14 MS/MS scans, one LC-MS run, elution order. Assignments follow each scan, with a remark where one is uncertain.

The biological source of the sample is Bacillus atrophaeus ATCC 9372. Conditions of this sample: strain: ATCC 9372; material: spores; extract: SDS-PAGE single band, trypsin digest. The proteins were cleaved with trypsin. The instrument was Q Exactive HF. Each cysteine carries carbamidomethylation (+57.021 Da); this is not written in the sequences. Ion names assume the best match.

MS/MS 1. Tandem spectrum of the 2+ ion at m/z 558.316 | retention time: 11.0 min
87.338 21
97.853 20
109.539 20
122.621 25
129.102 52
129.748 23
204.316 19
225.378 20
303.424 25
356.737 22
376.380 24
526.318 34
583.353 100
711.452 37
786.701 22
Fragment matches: y5+ (583.35), y6+ (711.45), parent-CH4SO++ (526.32)
Candidate: M(ox)EKKPLTPR (probable, 90%)
Modifications: oxidation on M1
Intensity explained: 37%
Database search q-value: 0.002
Neutral mass: 1114.617 Da

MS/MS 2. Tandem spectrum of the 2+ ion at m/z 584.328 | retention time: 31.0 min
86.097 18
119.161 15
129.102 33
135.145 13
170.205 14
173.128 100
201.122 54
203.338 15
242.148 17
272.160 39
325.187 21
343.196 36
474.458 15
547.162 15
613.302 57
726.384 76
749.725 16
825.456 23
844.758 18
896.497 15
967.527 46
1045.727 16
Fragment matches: a2+ (173.13), y7+ (726.38), y6+ (613.30), b2+ (201.12), y10+ (967.53), b3+ (272.16), b4+ (343.20), y1-H2O+ (129.10), y8+ (825.46), b4-H2O+ (325.19), immonium L/I (86.10), int VAA (242.15), y9+ (896.50)
Candidate: TVAAVLGSNHAK (probable, 90%)
Modifications: none
Intensity explained: 80%
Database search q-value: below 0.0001
Neutral mass: 1166.641 Da

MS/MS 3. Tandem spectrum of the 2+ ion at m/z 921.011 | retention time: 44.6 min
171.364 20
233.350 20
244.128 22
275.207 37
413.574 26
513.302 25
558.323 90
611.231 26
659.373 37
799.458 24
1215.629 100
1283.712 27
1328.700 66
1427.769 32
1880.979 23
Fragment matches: y12+ (1215.63), y5+ (558.32), y13+ (1328.70), y6+ (659.37), y2+ (275.21), y14+ (1427.77), b13+ (1283.71), b5+ (513.30), y16++ (799.46), b2+ (244.13)
Candidate: DKVAVIGQSGNLTPADKK (probable, 90%)
Modifications: none
Intensity explained: 80%
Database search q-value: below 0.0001
Neutral mass: 1840.007 Da

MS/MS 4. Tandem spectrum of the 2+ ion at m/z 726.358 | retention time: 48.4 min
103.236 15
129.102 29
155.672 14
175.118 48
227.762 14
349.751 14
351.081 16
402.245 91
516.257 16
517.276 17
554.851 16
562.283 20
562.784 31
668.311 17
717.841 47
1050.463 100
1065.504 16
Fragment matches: b9+ (1050.46), y3+ (402.25), y1+ (175.12), parent-NH3++ (717.84), y4+ (517.28), y11-NH3++ (668.31), b4+ (516.26)
Candidate: VMRENASFDINR (probable, 90%)
Modifications: none
Intensity explained: 64%
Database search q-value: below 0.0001
Neutral mass: 1450.701 Da

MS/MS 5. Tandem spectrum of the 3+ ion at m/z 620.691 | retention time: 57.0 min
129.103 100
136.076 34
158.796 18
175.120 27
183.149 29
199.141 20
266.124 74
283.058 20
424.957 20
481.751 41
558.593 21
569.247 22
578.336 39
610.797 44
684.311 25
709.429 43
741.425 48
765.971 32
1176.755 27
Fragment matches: y1-H2O+ (129.10), b3+ (266.12), y13++ (741.43), y13-CH4SO++ (709.43), y10+ (1176.76), b7+ (684.31)
Candidate: GAHIGTM(ox)PLKVIHQLTK (possible, 60%)
Neutral mass: 1859.051 Da

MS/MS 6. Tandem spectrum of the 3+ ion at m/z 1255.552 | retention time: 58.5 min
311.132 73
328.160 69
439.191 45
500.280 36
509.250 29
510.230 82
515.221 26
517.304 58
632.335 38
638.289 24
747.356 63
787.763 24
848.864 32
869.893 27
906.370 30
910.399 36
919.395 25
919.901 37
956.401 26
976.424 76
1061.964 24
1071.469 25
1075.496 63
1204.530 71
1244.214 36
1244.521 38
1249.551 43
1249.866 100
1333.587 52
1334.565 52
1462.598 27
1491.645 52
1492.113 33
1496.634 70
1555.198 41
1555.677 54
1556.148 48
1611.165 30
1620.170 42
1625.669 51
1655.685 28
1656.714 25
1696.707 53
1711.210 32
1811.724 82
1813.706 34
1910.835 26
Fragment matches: parent-NH3+++ (1249.87), b5-NH3+ (510.23), y15+ (1811.72), y8+ (976.42), b3-NH3+ (311.13), y10+ (1204.53), y12+ (1496.63), b3+ (328.16), y9+ (1075.50), y6+ (747.36), y4+ (517.30), y14+ (1696.71), y11+ (1333.59), y13+ (1625.67), b4-NH3+ (439.19), parent-H2O+++ (1249.55), y29++ (1555.20), y5+ (632.34), b19-NH3++ isotope (919.90), y4-NH3+ (500.28), y14++ (848.86), y30-NH3++ (1611.17), y15++ (906.37), b5-H2O+ (509.25), y26++ (1462.60), y16+ (1910.84), b19-NH3++ (919.40), b22-NH3++ (1061.96), b6-H2O+ (638.29)
Candidate: QAQQAEGAGNAEGKADDNVVDAEYEEVNDDDQNKK (probable, 90%)
Modifications: none
Intensity explained: 69%
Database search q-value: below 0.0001
Neutral mass: 3763.634 Da

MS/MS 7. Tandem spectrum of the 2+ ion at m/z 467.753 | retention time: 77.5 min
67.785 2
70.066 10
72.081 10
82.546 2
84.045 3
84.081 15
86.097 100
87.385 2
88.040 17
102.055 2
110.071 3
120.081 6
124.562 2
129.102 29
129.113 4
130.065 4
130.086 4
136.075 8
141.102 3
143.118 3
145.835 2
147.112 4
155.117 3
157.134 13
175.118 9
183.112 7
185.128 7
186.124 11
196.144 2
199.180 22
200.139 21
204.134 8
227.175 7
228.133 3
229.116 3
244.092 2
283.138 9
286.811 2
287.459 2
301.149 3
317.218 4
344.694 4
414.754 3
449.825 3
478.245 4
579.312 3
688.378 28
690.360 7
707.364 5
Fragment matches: immonium L/I (86.10), y1-H2O+ (129.10), a2+ (200.14), immonium D (88.04), immonium K-NH3 (84.08), y2-H2O+ (186.12), y2+ (204.13), immonium F (120.08), y6+ (707.36), y1+ (147.11), y1-NH3+ (130.09), y3+ (317.22), y5+ (579.31), immonium Q-NH3 (84.05), b2+ (228.13)
Candidate: NLQDFIGK (confident, 99%)
Modifications: none
Intensity explained: 54%
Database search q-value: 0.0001
Neutral mass: 933.491 Da

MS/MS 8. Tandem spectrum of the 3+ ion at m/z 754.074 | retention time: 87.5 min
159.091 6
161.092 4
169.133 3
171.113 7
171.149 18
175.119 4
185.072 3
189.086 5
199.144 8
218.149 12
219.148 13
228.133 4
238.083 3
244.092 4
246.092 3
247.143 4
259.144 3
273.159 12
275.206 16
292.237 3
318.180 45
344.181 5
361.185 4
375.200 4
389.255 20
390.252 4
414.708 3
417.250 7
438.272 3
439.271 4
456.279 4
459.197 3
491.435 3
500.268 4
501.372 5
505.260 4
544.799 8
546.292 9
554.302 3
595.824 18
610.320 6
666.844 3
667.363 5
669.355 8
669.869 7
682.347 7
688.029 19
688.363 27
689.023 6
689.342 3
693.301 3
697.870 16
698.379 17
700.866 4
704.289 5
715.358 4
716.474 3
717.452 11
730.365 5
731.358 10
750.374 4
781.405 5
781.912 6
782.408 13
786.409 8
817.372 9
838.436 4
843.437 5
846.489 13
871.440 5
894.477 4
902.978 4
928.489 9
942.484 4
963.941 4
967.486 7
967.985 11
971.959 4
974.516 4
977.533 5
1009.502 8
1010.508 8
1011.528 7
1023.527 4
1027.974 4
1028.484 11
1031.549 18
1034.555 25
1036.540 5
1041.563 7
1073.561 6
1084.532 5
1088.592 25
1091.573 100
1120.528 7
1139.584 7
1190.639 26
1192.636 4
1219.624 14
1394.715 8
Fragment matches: y19+++ isotope (688.36), y11+ (1088.59), y19+++ (688.03), y19++ (1031.55), a2+ (171.15), y12+ (1219.62), y2+ (218.15), y18++ isotope (967.99), b8+ (928.49), b2+ (199.14), y11++ (544.80), y18++ (967.49), b9+ (1041.56), y12++ (610.32), y15++ (781.91), b16-H2O++ (871.44), y17++ (902.98), b4+ (456.28), y16++ (838.44), y7+ (716.47), b4-H2O+ (438.27)
Candidate: VVKEELTELMGGEESKIAVAK (confident, 99%)
Modifications: none
Intensity explained: 25%
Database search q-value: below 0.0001
Neutral mass: 2259.200 Da

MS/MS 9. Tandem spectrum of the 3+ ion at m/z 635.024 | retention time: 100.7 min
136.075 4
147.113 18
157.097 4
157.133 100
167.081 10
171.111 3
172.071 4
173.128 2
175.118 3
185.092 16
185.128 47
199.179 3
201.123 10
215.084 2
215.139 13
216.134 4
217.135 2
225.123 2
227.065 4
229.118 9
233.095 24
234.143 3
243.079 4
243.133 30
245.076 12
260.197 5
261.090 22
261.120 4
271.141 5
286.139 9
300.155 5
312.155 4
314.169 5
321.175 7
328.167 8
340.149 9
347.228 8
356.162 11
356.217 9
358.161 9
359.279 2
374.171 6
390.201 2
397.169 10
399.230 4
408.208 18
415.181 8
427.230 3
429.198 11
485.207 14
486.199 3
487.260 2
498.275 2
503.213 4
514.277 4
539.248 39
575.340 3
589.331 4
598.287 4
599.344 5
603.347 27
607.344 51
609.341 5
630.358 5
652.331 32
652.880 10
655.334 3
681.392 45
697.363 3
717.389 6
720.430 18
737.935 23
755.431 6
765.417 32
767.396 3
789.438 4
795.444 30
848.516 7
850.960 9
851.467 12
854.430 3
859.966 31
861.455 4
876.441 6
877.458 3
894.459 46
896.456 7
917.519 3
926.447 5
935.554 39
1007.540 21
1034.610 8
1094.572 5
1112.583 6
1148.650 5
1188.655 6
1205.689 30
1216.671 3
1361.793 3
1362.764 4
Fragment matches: a2+ (157.13), y5+ (607.34), b2+ (185.13), y13++ (681.39), y8+ (935.55), y16++ (859.97), y11+ (1205.69), int LE (243.13), y15++ (795.44), y11++ (603.35), y14++ (737.94), y6+ (720.43), y1+ (147.11), int LE-CO (215.14), y16-NH3++ (851.47), int ED (245.08), b4+ (429.20), y12++ (652.88), int SI (201.12), int LED (358.16), y16-H2O++ (850.96), int DLG (286.14), int LED-H2O (340.15), int DL (229.12), y9+ (1034.61), y3+ (347.23), int EDLG (415.18), y7+ (848.52), y11-NH3+ (1188.66), y2+ (260.20), y10+ (1148.65), b3+ (314.17), int VGN (271.14), int GV (157.10), y5-H2O+ (589.33), immonium Y (136.08), int GN (172.07), int ED-H2O (227.07), int SK (216.13), y13+ (1361.79), int LG (171.11), int SI-CO (173.13), int LE-H2O (225.12)
Candidate: ALEDLGVGNVSKLPYSIK (confident, 99%)
Modifications: none
Intensity explained: 59%
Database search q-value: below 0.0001
Neutral mass: 1902.050 Da

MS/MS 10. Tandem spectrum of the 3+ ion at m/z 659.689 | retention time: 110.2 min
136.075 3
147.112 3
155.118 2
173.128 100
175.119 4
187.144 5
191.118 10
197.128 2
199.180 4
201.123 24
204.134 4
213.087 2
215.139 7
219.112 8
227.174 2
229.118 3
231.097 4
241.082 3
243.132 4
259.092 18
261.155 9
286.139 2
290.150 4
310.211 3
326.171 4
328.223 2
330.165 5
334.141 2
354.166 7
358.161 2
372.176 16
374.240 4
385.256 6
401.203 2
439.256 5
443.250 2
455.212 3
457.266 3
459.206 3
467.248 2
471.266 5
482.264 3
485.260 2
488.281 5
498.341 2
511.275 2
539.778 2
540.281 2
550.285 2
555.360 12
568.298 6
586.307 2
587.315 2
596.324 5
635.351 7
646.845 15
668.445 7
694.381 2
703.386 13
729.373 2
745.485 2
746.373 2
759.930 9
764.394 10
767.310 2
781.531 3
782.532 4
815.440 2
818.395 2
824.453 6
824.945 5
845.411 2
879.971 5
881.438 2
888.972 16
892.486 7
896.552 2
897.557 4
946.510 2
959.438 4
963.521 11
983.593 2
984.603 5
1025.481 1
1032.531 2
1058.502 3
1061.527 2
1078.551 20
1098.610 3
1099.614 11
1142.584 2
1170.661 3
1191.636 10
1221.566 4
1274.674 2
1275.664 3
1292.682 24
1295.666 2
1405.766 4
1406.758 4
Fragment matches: a2+ (173.13), b2+ (201.12), y12+ (1292.68), y10+ (1078.55), int EE (259.09), y16++ (888.97), int EEL (372.18), y12++ (646.85), y13++ (703.39), y9+ (963.52), y7+ (764.39), y11+ (1191.64), y14++ (759.93), y3+ (261.16), int EEL-H2O (354.17), y6+ (635.35), y8+ (892.49), int IT (215.14), y15++ (824.45), b3+ (330.17), y11++ (596.32), y16-H2O++ (879.97), int IT-CO (187.14), y5+ (488.28), int EE-CO (231.10), y2+ (204.13), int EL (243.13), y4+ (374.24), int LI-CO (199.18), y13+ isotope (1406.76), y13+ (1405.77), y1+ (147.11), int EE-H2O (241.08), y9++ (482.26), int VE (229.12), b4+ (459.21), y12-NH3+ (1275.66), int ELIT (457.27), int LIT-H2O (310.21), int EELI (485.26), int LIT (328.22), y10++ isotope (540.28), y10++ (539.78), int ITLD (443.25), int LI (227.17), y15-H2O++ (815.44), y12-H2O+ (1274.67), y10-NH3+ (1061.53), int IT-H2O (197.13), y11-H2O++ (587.32), int TLDA (401.20), int VEE (358.16), y13-H2O++ (694.38)
Candidate: TVEELITLDAKEFNLGGK (confident, 99%)
Modifications: none
Intensity explained: 72%
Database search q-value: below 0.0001
Neutral mass: 1976.045 Da
Probably mixed in: FADSDLIGLPIR (2+, m/z 658.86): y1+ (175.12), b2+ (219.11), b3+ (334.14), y3+ (385.26), y4+ (498.34), y5+ (555.36), y6+ (668.45), y7+ (781.53), y8+ (896.55), y9+ (983.59), y10+ (1098.61)

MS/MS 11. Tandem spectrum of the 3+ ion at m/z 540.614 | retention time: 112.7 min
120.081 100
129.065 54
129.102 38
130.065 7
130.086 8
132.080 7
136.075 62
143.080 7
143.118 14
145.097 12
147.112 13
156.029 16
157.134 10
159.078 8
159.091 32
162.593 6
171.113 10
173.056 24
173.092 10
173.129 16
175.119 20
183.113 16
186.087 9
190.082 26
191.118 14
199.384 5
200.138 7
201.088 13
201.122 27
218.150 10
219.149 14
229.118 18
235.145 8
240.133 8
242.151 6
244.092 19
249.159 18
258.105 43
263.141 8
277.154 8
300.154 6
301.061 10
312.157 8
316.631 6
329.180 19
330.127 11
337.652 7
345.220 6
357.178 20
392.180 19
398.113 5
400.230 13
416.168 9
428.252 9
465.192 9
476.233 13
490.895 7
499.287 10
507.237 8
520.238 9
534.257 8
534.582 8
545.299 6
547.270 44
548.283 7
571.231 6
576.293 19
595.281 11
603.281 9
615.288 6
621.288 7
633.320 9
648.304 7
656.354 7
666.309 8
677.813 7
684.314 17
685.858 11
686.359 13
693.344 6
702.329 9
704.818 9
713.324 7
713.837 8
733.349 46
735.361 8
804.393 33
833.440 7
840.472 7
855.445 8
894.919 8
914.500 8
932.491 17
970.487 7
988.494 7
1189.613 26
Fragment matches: immonium Y (136.08), b2+ (129.07), b3+ (258.11), b11+ (1189.61), y2+ (190.08), y2-NH3+ (173.06), b4+ (357.18), int EVY (392.18), y3-NH3+ (244.09), a4+ (329.18), b9+ (932.49), b5+ (520.24), int DLAK (428.25), b6+ (633.32), y9-NH3+ (855.45), y10-NH3+ (970.49), int AEV (300.15), int VAA (242.15)
Candidate: GAEVYLDLAKEVAANG (confident, 99%)
Modifications: none
Intensity explained: 28%
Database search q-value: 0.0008
Neutral mass: 1618.820 Da

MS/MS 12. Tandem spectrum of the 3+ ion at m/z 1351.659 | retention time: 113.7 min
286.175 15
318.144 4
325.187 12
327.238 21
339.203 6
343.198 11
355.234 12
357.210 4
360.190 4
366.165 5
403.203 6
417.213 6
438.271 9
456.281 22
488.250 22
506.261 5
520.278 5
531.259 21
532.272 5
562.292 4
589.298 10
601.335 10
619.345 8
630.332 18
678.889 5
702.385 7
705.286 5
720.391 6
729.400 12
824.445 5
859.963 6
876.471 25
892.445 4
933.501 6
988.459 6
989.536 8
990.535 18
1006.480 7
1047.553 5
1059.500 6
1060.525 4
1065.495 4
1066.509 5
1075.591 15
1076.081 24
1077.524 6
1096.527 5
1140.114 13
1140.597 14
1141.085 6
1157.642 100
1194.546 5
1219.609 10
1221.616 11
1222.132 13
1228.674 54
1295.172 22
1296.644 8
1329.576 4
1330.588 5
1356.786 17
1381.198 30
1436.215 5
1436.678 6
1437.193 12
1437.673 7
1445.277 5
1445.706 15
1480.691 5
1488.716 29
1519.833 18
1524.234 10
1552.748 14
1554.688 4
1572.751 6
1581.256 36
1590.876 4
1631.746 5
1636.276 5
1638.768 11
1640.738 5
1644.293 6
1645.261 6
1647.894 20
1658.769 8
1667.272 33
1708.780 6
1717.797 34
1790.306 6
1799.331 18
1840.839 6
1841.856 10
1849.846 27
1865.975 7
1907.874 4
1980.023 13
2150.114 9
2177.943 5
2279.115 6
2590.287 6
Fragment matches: y10+ (1157.64), y11+ (1228.67), y30++ (1581.26), y33++ (1717.80), y32++ (1667.27), y25++ (1381.20), y27++ (1488.72), y35++ (1849.85), y7+ (876.47), y23++ (1295.17), b5+ (456.28), y4+ (531.26), a4+ (327.24), y15+ (1647.89), y34++ (1799.33), y13+ (1519.83), y18++ (990.54), y5+ (630.33), y12+ (1356.79), int AIT (286.18), y20++ (1075.59), y10-NH3+ (1140.60), y29++ (1552.75), y21++ (1140.11), y18+ (1980.02), b4+ (355.23), y6+ (729.40), y22++ (1221.62), y31++ (1638.77), y28++ (1524.23), b6-H2O+ (601.34), y20+ (2150.11), b5-H2O+ (438.27), y32-NH3++ (1658.77), b6+ (619.35), y8+ (989.54), b7-H2O+ (702.39), y17+ (1865.98), b11+ (1006.48), b11-H2O+ (988.46), y30-NH3++ (1572.75), y16++ (859.96), b7+ (720.39), b12+ (1077.52), y35-H2O++ (1840.84), y17++ (933.50), y26-NH3++ (1436.68), b12-H2O+ (1059.50), y3+ (403.20), y12++ (678.89), y15++ (824.45), y26-H2O++ (1436.22), int TYT (366.17), y14+ (1590.88), b9+ (892.45)
Candidate: AVAITYTGDGGASQGDFYEGINFAGAYKAPAIFVVQNNR (confident, 99%)
Modifications: none
Intensity explained: 73%
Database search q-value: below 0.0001
Neutral mass: 4051.955 Da

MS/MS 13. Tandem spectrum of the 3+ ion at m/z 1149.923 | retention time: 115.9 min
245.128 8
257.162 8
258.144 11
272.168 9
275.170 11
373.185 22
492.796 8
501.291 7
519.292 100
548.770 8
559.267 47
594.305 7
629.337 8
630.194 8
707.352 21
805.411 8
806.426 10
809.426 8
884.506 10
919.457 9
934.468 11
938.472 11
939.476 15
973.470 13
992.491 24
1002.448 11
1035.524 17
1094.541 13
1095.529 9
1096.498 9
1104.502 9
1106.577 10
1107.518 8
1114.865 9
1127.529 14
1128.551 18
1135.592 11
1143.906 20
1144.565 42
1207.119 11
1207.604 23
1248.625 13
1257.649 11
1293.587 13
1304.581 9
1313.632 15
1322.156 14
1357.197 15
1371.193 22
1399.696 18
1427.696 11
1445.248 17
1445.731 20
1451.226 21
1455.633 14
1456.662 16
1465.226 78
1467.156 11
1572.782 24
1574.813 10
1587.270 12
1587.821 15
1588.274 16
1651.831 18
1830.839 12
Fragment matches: y4+ (519.29), b27++ (1465.23), b5+ (559.27), b15+ (1572.78), b25++ (1371.19), int PFQ (373.19), y6+ (707.35), parent-H2O+++ (1143.91), b26++ (1399.70), y9+ (1035.52), y26++ (1445.25), y29-NH3++ (1588.27), y29-H2O++ (1587.82), b23-H2O++ (1248.63), b22++ (1207.12), y2+ (275.17), y2-NH3+ (258.14), b23++ (1257.65), y8+ (934.47), y16++ (938.47), y7+ (806.43), b8+ (884.51), int PF (245.13), y2-H2O+ (257.16)
Candidate: VRGMDIVIVTTANSDEEARELLTQVGMPFQK (probable, 90%)
Modifications: none
Intensity explained: 50%
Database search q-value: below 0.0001
Neutral mass: 3446.747 Da

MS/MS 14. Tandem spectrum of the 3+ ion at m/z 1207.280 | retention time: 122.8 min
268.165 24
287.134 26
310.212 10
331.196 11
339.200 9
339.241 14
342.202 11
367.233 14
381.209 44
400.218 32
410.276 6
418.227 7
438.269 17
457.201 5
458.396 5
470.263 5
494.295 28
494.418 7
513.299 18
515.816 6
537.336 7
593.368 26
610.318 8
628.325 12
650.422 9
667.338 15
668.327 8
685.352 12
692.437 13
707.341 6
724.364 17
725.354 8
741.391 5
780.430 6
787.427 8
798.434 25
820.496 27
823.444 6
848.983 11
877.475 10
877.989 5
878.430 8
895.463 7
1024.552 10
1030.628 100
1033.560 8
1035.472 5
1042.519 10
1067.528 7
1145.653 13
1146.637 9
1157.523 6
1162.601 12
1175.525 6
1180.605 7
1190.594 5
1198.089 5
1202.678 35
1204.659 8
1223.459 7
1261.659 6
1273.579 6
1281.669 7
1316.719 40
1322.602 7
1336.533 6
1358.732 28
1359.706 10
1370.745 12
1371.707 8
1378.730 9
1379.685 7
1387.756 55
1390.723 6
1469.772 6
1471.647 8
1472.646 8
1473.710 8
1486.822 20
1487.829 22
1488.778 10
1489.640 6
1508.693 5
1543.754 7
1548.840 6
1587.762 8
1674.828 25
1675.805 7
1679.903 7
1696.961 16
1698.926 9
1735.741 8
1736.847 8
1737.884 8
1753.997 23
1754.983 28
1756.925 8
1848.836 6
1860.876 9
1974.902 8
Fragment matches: y10+ (1030.63), y14+ (1387.76), y3+ (381.21), y13+ (1316.72), y12+ (1202.68), b4+ (400.22), y4+ (494.30), y8+ (820.50), y5+ (593.37), b3+ (287.13), b8+ (798.43), int IGP (268.17), y18+ (1754.00), y15+ isotope (1487.83), y15+ (1486.82), b5+ (513.30), int PIGAV (438.27), y17+ (1696.96), b7-H2O+ (667.34), int GPIV (367.23), y11+ (1145.65), y6+ (692.44), b6+ (628.33), b7+ (685.35), y14-NH3+ (1370.75), y17++ (848.98), int LLD (342.20), int PIV (310.21), int PIGA (339.20), b16-H2O+ (1735.74), b14-H2O+ isotope (1472.65), b14-H2O+ (1471.65), b7-NH3+ (668.33), b6-H2O+ (610.32), int PIGAVV (537.34), y10++ (515.82), b17-H2O+ (1848.84), b8-H2O+ (780.43), b14+ (1489.64), b11+ (1157.52), int QLLD (470.26)
Candidate: SAQLLDGIDEDMNSYTIGPIVANGDPIGAVVIFSK (confident, 99%)
Modifications: none
Intensity explained: 61%
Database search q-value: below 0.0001
Neutral mass: 3618.818 Da